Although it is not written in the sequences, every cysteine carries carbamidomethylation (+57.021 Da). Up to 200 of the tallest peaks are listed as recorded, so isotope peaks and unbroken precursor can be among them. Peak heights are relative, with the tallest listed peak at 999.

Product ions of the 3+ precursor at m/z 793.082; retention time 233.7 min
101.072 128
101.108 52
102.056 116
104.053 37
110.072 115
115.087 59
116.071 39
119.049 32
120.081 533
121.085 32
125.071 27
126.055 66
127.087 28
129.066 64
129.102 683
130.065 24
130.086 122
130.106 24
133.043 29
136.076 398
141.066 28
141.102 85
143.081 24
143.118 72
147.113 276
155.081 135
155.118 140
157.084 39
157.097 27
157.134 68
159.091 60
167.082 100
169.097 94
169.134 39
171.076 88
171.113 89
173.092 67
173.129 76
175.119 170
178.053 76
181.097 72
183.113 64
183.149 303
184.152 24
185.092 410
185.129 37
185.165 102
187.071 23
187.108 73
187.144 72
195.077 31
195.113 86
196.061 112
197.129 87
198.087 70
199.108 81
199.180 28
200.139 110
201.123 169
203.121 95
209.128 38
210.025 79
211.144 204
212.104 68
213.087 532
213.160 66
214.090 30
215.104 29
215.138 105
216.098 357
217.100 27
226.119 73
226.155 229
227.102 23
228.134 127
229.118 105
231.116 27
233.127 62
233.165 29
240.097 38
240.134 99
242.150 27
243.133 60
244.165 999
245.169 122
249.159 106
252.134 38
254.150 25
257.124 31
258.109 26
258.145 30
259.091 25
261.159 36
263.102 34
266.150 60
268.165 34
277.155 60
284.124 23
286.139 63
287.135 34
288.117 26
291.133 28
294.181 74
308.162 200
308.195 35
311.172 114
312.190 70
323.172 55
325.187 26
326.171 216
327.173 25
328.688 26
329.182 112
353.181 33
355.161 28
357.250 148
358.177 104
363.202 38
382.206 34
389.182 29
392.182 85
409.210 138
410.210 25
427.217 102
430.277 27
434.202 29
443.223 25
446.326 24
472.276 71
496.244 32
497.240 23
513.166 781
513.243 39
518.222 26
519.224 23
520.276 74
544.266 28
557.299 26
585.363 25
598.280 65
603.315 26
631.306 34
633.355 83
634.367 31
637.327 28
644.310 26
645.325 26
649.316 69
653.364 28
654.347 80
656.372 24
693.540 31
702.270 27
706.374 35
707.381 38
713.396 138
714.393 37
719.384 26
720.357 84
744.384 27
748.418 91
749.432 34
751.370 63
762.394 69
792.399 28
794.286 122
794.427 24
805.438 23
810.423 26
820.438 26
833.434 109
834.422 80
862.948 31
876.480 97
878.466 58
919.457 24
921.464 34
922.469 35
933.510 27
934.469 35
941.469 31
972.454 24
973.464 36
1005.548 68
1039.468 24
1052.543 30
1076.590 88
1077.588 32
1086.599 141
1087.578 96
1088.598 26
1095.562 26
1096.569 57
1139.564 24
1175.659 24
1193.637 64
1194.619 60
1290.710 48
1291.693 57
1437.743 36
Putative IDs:
#1 DPLTNLNTAFDVAEKYLDIPK, probability 0.99
Elemental formula: C108H169N25O35; Share of listed intensity explained: 40%; Organism: Homo sapiens
Ions assigned: y1 147.113; y2 244.165; y3 357.250; y4 472.276; y5 585.363; y6 748.418; y9 1076.590; y10 1175.659; y12²⁺ 719.384; b2 213.087; b3 326.171; b4 427.217; b6 654.347; y1-H2O 129.102; y1-NH3 130.086; y2-H2O 226.155; b2-H2O 195.077; b3-H2O 308.162; b4-H2O 409.210; b7-NH3 751.370; b9-H2O 922.469; a2 185.092; DVA internal 286.139; NTA internal 287.135; PLT-H2O internal 294.181; LTN-H2O internal 311.172; PLT internal 312.190; LTN internal 329.182; YLD internal 392.182; NTAF internal 434.202; TNLN internal 443.223; KYLD internal 520.276; PLTNLN internal 653.364; imm(K) 101.108; imm(E) 102.056; imm(F) 120.081; imm(Y) 136.076; imm(F) M+1 121.085; y1-H2O M+1 130.106; b2 M+1 214.090; y2 M+1 245.169; b3 M+1 327.173; b4-H2O M+1 410.210; y9 M+1 1077.588

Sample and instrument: This one is from Homo sapiens. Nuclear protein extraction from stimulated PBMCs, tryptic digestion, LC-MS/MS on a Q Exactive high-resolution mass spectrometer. Conditions of this sample: material: peripheral blood mononuclear cells; treatment: inflammatory stimulation; extract: nuclear proteins; method: Q Exactive LC-MS/MS. Fragmentation: HCD.